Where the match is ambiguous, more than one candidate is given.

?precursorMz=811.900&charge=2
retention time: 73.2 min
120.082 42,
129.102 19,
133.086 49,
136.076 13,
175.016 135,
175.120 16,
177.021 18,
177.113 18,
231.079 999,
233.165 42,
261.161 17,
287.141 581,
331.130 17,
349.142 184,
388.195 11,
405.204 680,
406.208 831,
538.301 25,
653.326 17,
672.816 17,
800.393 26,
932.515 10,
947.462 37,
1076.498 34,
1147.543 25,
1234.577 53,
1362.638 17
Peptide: FLQSAEFFN(deam)YTVR
Confidence: very likely
Cleavages seen: 9 of 12 | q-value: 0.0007 | Neutral mass: 1621.785 Da | Residues the ladder does not order: F1-L2, Y10-V12
What each peak is: y1 175.120, y4 538.301, y5 653.326, y6 800.393, y7 947.462, y8 1076.498, y9 1147.543, y10 1234.577, y11 1362.638, b2 261.161, y11-H2O²⁺ 672.816, a2 233.165, imm. F 120.082, imm. Y 136.076

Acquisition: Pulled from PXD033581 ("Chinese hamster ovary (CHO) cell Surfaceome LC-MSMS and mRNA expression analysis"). The biological source of the sample is Cricetulus griseus. The sample: strain: CHO cells; material: cells; extract: cell surface capture N-glycopeptides (biotin hydrazide, streptavidin, PNGaseF release). Protease: trypsin. Instrument: Q Exactive HF-X.